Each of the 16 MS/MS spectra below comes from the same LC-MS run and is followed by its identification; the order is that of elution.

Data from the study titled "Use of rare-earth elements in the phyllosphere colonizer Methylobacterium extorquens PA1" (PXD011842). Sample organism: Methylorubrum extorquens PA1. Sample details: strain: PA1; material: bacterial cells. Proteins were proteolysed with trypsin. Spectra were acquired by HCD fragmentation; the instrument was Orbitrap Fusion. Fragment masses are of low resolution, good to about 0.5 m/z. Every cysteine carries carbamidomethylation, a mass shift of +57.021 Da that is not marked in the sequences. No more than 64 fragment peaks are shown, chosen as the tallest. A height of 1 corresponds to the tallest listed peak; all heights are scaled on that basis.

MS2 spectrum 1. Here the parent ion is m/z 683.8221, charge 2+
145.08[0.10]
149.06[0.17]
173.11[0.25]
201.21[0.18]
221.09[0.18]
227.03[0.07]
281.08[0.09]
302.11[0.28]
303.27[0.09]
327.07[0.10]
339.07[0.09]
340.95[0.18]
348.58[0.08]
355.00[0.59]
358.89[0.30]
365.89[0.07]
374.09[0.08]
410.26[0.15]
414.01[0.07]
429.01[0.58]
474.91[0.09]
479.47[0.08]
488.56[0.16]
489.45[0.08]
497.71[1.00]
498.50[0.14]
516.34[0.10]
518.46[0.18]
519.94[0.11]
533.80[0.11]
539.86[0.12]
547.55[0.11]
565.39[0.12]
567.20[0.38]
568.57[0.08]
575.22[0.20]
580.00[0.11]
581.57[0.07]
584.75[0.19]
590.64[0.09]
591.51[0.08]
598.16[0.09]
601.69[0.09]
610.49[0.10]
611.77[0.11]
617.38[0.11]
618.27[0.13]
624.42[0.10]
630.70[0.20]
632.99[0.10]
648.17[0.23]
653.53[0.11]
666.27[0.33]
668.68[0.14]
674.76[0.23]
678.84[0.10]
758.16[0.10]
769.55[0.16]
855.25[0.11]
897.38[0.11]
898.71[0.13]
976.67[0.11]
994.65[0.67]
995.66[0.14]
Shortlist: {"GDEAPGATTPASHR": 0.99}
Molecular formula: C55H87N19O22
Labelled peaks: 567.20: y5 | 769.55: y7 | 994.65: y10 | 497.71: y10 2+ | 173.11: b2 | 302.11: b3 | 145.08: a2 | 598.16: b7 or y12 2+ | 897.38: b10 or y9 | 674.76: precursor-H2O 2+ | 995.66: y10 13C

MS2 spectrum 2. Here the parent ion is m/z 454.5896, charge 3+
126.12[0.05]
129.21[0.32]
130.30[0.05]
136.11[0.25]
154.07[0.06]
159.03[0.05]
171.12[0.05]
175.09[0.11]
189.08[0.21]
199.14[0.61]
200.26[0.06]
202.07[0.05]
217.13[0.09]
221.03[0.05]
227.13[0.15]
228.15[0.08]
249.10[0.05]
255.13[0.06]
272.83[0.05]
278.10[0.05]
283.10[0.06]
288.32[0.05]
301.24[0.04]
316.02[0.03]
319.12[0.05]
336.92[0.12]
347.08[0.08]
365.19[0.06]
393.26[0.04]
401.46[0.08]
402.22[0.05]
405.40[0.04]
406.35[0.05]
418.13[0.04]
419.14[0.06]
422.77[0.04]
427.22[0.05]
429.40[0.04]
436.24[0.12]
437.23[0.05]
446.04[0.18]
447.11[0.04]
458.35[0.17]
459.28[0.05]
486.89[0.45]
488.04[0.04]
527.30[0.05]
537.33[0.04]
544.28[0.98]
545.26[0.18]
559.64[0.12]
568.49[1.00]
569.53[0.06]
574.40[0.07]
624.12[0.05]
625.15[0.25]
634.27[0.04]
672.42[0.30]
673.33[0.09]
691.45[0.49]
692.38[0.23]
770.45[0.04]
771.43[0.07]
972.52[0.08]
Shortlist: {"ILYGGSVKPSNAR": 0.99}
Molecular formula: C60H100N18O18
Labelled peaks: 175.09: y1 | 544.28: y5 | 672.42: y6 | 771.43: y7 | 972.52: y10 | 486.89: y10 2+ | 568.49: y11 2+ | 625.15: y12 2+ | 227.13: b2 | 527.30: y5-NH3 | 199.14: a2 | 336.92: y6 2+ or b7-H2O 2+ | 458.35: y9 2+ or b9 2+ | 136.11: immonium Y | 545.26: y5 13C | 673.33: y6 13C

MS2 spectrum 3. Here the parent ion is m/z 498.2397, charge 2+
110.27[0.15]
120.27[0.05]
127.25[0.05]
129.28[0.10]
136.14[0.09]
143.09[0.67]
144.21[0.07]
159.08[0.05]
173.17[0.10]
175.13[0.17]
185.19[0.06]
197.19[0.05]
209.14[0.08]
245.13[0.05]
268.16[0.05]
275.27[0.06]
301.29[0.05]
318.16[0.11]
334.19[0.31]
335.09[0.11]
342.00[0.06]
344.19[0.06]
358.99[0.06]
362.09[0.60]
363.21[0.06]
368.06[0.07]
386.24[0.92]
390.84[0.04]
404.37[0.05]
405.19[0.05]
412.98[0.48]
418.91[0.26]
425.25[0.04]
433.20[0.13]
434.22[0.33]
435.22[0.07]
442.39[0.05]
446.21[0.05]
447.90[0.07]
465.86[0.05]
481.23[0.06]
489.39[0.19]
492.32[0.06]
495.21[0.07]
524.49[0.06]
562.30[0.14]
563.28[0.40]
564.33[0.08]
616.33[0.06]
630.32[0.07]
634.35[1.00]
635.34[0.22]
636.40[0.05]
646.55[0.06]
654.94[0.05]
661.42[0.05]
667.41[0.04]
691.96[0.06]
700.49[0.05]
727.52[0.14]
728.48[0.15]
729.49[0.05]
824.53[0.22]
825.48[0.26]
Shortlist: {"(-17.03)-QLHAEVCR": 0.99}
Molecular formula: C41H66N14O13S
Labelled peaks: 175.13: y1 | 434.22: y3 | 563.28: y4 | 634.35: y5 | 386.24: y6 2+ | 362.09: b3 | 433.20: b4 | 562.30: b5 | 661.42: b6 | 616.33: y5-H2O | 344.19: b3-H2O | 197.19: a2 | 334.19: a3 | 405.19: a4 | 489.39: precursor-H2O 2+ | 110.27: immonium H | 363.21: b3 13C | 435.22: y3 13C | 564.33: y4 13C | 635.34: y5 13C

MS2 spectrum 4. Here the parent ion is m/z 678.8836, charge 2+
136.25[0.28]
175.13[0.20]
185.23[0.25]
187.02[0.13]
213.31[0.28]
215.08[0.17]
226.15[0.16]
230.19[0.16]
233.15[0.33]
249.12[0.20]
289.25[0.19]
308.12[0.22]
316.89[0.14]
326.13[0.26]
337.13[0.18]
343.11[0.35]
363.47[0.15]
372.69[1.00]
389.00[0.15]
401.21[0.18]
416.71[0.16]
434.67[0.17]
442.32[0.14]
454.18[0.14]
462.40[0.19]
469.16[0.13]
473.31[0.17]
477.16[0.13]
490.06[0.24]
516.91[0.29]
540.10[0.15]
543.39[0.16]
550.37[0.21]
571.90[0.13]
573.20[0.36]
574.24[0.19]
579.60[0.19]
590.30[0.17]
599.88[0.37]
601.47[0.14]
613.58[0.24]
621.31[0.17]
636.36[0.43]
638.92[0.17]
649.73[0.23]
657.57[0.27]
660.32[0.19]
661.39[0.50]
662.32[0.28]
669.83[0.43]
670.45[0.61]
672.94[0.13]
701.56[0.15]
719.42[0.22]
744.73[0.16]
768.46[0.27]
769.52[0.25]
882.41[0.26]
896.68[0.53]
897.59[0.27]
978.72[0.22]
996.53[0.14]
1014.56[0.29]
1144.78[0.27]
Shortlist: {"LVITADEGLRGGR": 0.95}
Molecular formula: C57H101N19O19
Labelled peaks: 175.13: y1 | 289.25: y3 | 744.73: y7 | 372.69: y7 2+ | 1144.78: y11 | 573.20: y11 2+ | 213.31: b2 | 613.58: b6 | 185.23: a2 | 669.83: precursor-H2O 2+

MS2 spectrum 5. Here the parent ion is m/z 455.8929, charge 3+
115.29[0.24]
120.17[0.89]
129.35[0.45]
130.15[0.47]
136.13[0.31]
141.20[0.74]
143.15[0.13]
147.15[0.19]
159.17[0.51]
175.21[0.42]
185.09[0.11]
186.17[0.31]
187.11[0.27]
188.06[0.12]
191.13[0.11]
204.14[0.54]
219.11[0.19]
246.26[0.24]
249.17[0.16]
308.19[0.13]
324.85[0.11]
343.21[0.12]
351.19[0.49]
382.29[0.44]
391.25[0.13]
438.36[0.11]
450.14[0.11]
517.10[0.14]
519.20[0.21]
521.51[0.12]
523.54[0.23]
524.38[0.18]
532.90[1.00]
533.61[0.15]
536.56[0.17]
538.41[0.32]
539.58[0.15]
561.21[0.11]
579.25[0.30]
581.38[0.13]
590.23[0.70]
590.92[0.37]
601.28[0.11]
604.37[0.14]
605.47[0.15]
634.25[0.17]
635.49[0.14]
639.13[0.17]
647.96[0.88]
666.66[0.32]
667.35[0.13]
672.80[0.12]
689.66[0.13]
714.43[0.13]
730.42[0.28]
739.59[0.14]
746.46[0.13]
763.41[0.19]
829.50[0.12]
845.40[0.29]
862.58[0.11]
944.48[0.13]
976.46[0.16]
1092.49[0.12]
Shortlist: {"ADDTRVEEVFGK": 0.99}
Molecular formula: C58H92N16O22
Labelled peaks: 147.15: y1 | 204.14: y2 | 351.19: y3 | 579.25: y5 | 532.90: y9 2+ | 590.23: y10 2+ | 647.96: y11 2+ | 186.17: y2-H2O | 561.21: y5-H2O | 601.28: b11-H2O 2+ | 159.17: a2 | 120.17: immonium F

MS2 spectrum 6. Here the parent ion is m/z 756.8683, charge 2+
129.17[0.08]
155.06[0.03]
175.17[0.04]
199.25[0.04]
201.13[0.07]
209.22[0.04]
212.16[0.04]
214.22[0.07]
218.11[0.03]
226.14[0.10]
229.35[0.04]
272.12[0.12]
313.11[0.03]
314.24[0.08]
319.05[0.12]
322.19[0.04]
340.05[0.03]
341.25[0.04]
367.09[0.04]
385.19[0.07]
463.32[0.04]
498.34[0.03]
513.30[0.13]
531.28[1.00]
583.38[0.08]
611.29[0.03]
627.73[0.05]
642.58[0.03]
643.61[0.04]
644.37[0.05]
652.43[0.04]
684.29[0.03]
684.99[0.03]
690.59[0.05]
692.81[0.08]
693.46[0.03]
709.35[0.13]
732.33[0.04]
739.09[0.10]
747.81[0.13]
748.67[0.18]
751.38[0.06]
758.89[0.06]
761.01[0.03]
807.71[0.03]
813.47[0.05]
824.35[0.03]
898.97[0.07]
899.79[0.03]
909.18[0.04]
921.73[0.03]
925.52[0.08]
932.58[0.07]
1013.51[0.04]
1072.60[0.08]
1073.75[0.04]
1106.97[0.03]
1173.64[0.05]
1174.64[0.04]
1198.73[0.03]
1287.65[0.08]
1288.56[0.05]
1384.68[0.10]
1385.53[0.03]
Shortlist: {"KPNTFTDFVACGR": 0.99}
Molecular formula: C66H101N19O20S
Labelled peaks: 175.17: y1 | 709.35: y6 | 824.35: y7 | 925.52: y8 | 1072.60: y9 | 1173.64: y10 | 1287.65: y11 | 644.37: y11 2+ | 1384.68: y12 | 692.81: y12 2+ | 226.14: b2 | 214.22: y2-H2O | 209.22: b2-NH3 | 322.19: b3-H2O | 747.81: precursor-H2O 2+ | 748.67: precursor-NH3 2+ | 1073.75: y9 13C | 1174.64: y10 13C | 1288.56: y11 13C | 1385.53: y12 13C

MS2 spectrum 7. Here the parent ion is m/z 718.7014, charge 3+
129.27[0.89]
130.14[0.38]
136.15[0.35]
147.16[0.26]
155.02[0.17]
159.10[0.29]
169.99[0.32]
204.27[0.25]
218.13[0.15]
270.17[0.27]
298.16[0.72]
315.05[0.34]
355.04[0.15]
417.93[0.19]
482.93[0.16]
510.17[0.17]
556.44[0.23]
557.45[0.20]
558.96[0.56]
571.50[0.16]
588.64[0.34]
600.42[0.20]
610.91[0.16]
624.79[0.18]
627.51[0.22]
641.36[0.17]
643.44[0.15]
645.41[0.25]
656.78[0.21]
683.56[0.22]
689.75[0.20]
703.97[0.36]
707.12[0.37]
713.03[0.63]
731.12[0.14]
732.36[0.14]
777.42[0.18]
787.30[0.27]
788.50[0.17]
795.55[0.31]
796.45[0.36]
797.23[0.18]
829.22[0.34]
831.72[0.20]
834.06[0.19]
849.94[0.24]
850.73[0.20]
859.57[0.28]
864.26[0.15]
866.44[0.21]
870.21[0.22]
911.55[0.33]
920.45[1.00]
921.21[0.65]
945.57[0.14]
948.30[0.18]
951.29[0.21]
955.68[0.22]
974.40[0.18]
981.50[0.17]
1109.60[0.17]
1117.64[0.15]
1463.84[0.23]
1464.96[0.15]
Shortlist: {"WKTFKPEQQDALTETFGK": 0.99}
Molecular formula: C99H148N24O30
Labelled peaks: 147.16: y1 | 204.27: y2 | 795.55: y7 | 866.44: y8 | 981.50: y9 | 1109.60: y10 | 1463.84: y13 | 796.45: y14 2+ | 870.21: y15 2+ | 920.45: y16 2+ | 315.05: b2 | 129.27: y1-H2O | 777.42: y7-H2O | 298.16: b2-NH3 | 713.03: precursor-H2O 3+ | 159.10: immonium W | 1464.96: y13 13C

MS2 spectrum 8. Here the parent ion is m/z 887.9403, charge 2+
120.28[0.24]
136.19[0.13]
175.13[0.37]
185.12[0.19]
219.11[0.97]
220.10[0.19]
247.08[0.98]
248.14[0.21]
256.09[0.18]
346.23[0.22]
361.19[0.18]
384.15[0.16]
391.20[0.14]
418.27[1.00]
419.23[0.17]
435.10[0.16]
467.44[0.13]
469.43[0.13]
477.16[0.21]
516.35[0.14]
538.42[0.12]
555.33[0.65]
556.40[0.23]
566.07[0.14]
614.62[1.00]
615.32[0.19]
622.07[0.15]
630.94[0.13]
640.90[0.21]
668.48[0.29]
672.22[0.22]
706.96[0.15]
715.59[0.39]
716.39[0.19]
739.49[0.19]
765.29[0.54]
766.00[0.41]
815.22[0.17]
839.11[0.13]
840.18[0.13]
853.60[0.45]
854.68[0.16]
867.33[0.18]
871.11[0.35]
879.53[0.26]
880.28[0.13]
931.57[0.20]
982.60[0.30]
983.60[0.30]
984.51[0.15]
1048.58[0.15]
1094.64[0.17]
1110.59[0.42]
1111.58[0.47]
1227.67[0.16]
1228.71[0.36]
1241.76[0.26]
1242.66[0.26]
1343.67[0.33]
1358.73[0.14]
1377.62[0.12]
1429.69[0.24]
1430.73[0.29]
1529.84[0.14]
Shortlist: {"FVVSTMQENALHGWR": 0.99}
Molecular formula: C79H119N23O22S
Labelled peaks: 175.13: y1 | 361.19: y2 | 418.27: y3 | 555.33: y4 | 668.48: y5 | 739.49: y6 | 853.60: y7 | 982.60: y8 | 1110.59: y9 | 1241.76: y10 | 1429.69: y12 | 715.59: y12 2+ | 765.29: y13 2+ | 247.08: b2 | 346.23: b3 | 516.35: b5-H2O | 219.11: a2 | 419.23: y3 13C | 556.40: y4 13C | 854.68: y7 13C | 1242.66: y10 13C

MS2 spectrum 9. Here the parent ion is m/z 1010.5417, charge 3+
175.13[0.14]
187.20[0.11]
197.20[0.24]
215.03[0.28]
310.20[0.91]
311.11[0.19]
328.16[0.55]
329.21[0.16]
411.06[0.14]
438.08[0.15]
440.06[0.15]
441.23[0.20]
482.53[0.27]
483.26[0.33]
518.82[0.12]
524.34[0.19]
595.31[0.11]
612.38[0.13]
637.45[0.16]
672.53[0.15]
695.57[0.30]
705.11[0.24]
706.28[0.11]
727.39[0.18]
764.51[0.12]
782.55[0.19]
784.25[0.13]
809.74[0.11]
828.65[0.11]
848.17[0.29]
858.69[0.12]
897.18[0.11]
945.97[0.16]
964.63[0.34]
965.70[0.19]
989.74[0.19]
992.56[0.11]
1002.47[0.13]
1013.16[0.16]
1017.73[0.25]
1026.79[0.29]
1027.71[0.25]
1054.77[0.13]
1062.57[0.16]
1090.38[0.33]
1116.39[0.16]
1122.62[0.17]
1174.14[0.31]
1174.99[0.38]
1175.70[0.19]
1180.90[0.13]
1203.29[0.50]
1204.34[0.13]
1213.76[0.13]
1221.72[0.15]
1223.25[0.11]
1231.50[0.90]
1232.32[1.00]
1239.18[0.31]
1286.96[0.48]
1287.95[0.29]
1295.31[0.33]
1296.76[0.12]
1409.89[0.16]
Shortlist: {"LTLIQGGPAGATTGVAAAATGQSAPAGGTVHAVR": 0.90}
Molecular formula: C129H217N41O43
Labelled peaks: 175.13: y1 | 964.63: y10 | 483.26: y10 2+ | 1122.62: y12 | 1090.38: y25 2+ | 727.39: y25 3+ | 1174.14: y27 2+ | 1231.50: y29 2+ | 1295.31: y30 2+ | 215.03: b2 | 328.16: b3 | 441.23: b4 | 1174.99: b28 2+ | 310.20: b3-H2O | 1062.57: b12-H2O | 187.20: a2 | 705.11: y15 2+ or b16 2+ | 965.70: y10 13C

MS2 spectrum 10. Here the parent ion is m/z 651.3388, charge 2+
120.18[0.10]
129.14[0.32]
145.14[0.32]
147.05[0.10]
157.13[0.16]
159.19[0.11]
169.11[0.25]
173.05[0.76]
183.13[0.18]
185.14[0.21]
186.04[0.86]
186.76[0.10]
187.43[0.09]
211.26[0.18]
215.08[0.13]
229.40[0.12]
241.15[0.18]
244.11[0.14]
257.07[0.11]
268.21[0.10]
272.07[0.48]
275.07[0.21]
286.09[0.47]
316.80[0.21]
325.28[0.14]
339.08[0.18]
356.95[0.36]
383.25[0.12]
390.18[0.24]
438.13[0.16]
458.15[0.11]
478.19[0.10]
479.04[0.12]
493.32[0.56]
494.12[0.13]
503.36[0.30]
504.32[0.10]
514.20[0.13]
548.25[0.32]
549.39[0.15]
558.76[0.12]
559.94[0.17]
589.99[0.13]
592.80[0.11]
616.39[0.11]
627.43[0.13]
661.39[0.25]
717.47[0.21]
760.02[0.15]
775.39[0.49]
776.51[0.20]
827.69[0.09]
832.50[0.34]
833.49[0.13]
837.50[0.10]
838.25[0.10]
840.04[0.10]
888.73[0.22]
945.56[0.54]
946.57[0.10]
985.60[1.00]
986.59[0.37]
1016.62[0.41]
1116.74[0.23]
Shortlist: {"GQMPLNIFEPR": 0.99}
Molecular formula: C58H92N16O16S
Labelled peaks: 272.07: y2 | 548.25: y4 | 661.39: y5 | 775.39: y6 | 985.60: y8 | 493.32: y8 2+ | 1116.74: y9 | 558.76: y9 2+ | 186.04: b2 | 157.13: y1-H2O | 383.25: y3-H2O | 169.11: b2-NH3 | 120.18: immonium F | 549.39: y4 13C | 776.51: y6 13C | 986.59: y8 13C

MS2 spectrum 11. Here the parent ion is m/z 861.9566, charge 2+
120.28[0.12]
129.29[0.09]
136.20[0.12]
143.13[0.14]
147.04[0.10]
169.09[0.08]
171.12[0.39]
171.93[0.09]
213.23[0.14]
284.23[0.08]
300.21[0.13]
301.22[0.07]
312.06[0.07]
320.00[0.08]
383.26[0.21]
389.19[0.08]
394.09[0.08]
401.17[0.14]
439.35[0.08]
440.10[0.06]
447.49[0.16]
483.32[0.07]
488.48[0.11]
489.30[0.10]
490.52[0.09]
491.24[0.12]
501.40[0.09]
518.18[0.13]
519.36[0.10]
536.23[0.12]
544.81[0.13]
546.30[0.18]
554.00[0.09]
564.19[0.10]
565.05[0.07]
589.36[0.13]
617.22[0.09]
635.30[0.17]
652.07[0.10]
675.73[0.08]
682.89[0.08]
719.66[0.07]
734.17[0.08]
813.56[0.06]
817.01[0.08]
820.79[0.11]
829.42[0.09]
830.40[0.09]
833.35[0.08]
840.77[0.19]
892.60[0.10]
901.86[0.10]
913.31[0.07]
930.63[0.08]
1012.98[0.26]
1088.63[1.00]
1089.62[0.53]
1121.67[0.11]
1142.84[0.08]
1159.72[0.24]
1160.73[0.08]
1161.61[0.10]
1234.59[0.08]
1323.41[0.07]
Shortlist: {"AVETYAPVIQEYLAR": 0.90}
Molecular formula: C79H123N19O24
Labelled peaks: 892.60: y7 | 1088.63: y9 | 544.81: y9 2+ | 1159.72: y10 | 171.12: b2 | 300.21: b3 | 401.17: b4 | 564.19: b5 | 635.30: b6 | 383.26: b4-H2O | 546.30: b5-H2O | 617.22: b6-H2O | 813.56: b8-H2O | 143.13: a2 | 136.20: immonium Y | 1089.62: y9 13C | 1160.73: y10 13C

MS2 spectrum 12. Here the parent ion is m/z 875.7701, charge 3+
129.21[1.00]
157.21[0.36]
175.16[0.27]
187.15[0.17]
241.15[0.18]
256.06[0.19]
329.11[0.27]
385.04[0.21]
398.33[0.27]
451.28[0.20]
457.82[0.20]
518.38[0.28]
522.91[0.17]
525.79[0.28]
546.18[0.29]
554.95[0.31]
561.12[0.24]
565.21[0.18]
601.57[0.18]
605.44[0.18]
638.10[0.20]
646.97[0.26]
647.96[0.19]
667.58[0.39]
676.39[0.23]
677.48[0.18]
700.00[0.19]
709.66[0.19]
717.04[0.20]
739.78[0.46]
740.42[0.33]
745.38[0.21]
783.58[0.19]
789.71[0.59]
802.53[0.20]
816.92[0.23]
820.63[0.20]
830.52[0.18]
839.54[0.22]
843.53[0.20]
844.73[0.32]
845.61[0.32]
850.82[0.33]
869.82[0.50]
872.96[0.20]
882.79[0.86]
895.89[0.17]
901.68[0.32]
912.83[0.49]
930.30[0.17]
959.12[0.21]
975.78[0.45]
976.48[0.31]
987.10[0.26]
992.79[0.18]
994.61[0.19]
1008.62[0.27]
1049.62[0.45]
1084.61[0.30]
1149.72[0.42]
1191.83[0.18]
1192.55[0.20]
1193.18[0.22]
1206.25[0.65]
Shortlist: {"SKLMSEWMLADAAAAHGFTYGVLR": 0.90}
Molecular formula: C118H181N31O33S2
Labelled peaks: 175.16: y1 | 912.83: y8 | 1049.62: y9 | 561.12: y10 2+ | 1191.83: y11 | 667.58: y13 2+ | 816.92: y16 2+ | 882.79: y17 2+ | 975.78: y18 2+ | 329.11: b3 | 676.39: b6 | 646.97: b11 2+ | 157.21: y1-H2O | 976.48: b8-NH3 | 869.82: precursor-H2O 3+

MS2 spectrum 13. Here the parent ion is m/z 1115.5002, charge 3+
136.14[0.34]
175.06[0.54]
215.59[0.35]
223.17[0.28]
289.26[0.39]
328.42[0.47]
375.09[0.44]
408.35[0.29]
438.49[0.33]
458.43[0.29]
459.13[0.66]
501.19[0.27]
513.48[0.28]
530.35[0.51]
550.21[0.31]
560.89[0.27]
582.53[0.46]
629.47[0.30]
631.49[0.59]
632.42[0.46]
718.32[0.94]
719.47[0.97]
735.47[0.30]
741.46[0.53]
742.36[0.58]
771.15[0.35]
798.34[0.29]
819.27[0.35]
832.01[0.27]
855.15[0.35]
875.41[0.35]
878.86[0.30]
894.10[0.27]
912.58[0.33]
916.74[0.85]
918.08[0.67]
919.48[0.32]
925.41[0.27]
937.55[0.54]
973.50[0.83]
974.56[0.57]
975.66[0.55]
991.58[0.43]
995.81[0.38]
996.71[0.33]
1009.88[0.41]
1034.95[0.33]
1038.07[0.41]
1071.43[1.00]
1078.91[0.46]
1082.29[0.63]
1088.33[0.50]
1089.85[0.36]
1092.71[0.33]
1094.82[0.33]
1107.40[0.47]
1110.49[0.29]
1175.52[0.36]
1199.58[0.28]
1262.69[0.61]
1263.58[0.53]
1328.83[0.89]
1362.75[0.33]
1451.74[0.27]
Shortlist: {"YSPDDWNIYAAQASDGDNVSSDGPTSTELLR": 0.90}
Molecular formula: C142H210N38O56
Labelled peaks: 175.06: y1 | 530.35: y4 | 631.49: y5 | 718.32: y6 | 819.27: y7 | 973.50: y9 | 1088.33: y10 | 1175.52: y11 | 1262.69: y12 | 925.41: y18 2+ | 991.58: b8 | 513.48: y4-NH3 | 223.17: a2 | 136.14: immonium Y | 974.56: y9 13C

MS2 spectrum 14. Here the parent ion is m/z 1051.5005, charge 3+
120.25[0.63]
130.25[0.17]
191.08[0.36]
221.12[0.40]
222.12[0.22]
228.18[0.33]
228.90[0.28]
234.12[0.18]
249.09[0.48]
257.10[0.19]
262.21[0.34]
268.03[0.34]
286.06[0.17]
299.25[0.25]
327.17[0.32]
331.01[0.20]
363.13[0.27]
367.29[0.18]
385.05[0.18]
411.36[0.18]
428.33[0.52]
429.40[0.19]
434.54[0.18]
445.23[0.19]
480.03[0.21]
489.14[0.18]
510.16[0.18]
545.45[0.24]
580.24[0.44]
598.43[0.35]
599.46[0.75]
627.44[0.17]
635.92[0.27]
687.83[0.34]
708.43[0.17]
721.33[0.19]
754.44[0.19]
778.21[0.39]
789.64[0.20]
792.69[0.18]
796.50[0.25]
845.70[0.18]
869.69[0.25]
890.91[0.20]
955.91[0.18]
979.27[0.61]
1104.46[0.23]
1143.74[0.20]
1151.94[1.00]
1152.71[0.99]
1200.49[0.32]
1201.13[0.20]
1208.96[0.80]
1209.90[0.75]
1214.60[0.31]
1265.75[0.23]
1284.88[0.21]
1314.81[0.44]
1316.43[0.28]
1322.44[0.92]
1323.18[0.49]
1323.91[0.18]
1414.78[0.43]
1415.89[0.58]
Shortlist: {"TFNFGGINPTFADRFDEGGPYAFLNQTR": 0.90}
Molecular formula: C144H202N38O43
Labelled peaks: 778.21: y6 | 979.27: y17 2+ | 1151.94: y20 2+ | 1208.96: y21 2+ | 1322.44: y24 2+ | 249.09: b2 | 363.13: b3 | 510.16: b4 | 1143.74: b21-H2O 2+ | 221.12: a2 | 120.25: immonium F

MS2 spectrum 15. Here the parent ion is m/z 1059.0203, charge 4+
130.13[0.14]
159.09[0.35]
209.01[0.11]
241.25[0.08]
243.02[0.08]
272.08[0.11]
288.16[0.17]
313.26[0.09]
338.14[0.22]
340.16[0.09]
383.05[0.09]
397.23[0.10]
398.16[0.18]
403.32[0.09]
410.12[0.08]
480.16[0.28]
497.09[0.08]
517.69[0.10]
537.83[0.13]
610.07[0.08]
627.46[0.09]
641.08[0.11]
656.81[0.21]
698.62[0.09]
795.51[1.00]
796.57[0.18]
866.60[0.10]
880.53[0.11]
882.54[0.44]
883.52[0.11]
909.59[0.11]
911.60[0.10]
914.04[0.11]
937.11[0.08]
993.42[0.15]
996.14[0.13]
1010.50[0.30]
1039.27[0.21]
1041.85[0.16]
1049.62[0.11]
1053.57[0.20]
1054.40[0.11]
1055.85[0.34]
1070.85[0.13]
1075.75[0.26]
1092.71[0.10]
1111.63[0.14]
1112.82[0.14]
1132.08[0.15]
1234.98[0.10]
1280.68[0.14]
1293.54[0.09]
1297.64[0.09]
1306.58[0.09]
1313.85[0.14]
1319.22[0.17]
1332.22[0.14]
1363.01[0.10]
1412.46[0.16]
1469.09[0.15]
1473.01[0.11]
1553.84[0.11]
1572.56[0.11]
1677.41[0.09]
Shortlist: {"VLPCHAAETIPGLEFWYVTDHSLGEIWTQSPAFAAYR": 0.99}
Molecular formula: C197H282N48O55S
Labelled peaks: 338.14: y2 | 480.16: y4 | 627.46: y5 | 698.62: y6 | 795.51: y7 | 882.54: y8 | 1010.50: y9 | 1111.63: y10 | 1297.64: y11 | 1075.75: y19 2+ | 1092.71: b10 | 911.60: b16 2+ | 1319.22: b23 2+ | 1412.46: b25 2+ | 1469.09: b26 2+ | 1280.68: y11-NH3 | 993.42: y9-NH3 or b17 2+ | 159.09: immonium W | 796.57: y7 13C | 883.52: y8 13C

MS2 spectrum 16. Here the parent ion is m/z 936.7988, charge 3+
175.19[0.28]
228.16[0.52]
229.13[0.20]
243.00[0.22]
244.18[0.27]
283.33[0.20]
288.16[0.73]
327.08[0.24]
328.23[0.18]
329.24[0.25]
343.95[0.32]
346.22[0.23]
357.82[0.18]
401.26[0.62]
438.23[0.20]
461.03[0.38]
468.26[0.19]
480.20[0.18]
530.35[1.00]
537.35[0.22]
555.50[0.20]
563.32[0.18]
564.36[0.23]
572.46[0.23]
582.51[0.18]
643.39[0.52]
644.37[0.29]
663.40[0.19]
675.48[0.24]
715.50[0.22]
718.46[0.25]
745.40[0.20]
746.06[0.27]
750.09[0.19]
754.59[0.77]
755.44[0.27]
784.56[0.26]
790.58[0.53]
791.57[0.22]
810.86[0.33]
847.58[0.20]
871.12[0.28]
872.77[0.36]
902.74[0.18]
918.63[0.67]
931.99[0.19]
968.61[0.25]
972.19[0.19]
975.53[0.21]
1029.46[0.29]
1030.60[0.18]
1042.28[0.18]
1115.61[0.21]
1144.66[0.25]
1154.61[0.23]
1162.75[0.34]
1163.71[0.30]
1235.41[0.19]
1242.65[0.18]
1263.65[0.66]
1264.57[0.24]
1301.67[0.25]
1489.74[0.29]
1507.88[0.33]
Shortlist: {"GGIVEVQGTAEMEPFTDEQFLELLR": 0.99}
Molecular formula: C124H194N30O42S
Labelled peaks: 175.19: y1 | 288.16: y2 | 401.26: y3 | 530.35: y4 | 643.39: y5 | 790.58: y6 | 918.63: y7 | 1162.75: y9 | 1263.65: y10 | 1507.88: y12 | 754.59: y12 2+ | 228.16: b3 | 327.08: b4 | 555.50: b6 | 1301.67: b13 | 1144.66: y9-H2O | 975.53: y16-H2O 2+ | 438.23: b5-H2O | 537.35: b6-H2O | 1154.61: b12-H2O | 872.77: b17-H2O 2+ | 644.37: y5 13C | 791.57: y6 13C | 1163.71: y9 13C | 1264.57: y10 13C